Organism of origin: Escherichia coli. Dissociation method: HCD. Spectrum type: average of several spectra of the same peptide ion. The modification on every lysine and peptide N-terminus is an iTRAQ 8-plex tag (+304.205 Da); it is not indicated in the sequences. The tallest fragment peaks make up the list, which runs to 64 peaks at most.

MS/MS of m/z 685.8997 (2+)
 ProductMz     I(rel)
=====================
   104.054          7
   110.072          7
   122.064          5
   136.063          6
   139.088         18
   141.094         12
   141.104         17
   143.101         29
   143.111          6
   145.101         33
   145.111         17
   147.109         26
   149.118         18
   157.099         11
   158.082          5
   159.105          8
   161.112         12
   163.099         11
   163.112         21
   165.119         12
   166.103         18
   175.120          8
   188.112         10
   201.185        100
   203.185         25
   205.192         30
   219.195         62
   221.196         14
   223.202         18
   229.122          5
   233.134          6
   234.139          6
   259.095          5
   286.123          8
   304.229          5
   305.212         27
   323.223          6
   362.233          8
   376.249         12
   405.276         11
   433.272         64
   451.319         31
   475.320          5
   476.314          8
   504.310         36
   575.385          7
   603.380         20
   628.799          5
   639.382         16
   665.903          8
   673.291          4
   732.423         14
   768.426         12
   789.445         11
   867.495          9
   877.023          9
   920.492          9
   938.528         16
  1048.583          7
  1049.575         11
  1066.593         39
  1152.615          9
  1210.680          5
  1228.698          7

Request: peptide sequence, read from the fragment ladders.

Given a precursor m/z of 685.8997 and a charge of 2+, the neutral mass equals 1369.785 Da.

y ladder, read from the C-terminal end, beginning with water plus a proton (19.018):
y1 451.319: +432.301 = K(+304.21)
y3 639.382: +188.063 = a gap that fits G + M, or S + T (order open)
y4 768.426: +129.044 = E
y5 867.495: +99.069 = V
y6 938.528: +71.033 = A
Subtract the last y ion from the whole peptide (MH+): 432.26 = Q with the terminal +304.21

In the b series, reading runs from the N-terminus and begins at a proton (1.007):
b1 433.272: +432.265 = Q with the terminal +304.21
b2 504.310: +71.038 = A
b3 603.380: +99.070 = V
b4 732.423: +129.043 = E
b5 789.445: +57.022 = G
b6 920.492: +131.047 = M
Gap from the last b ion to MH+ - H2O: 432.29 = K(+304.21)

The matched peptide reads QAVEGMK and has a calculated mass of 1369.785 Da.

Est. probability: 0.99
Matched peaks:
* 104.054 = Imm-M
* 305.212 = cleaved tag
* 405.276 = a1
* 433.272 = b1
* 451.319 = y1
* 476.314 = a2
* 504.310 = b2
* 575.385 = a3
* 603.380 = b3
* 639.382 = y3
* 732.423 = b4
* 768.426 = y4
* 789.445 = b5
* 867.495 = y5
* 920.492 = b6
* 938.528 = y6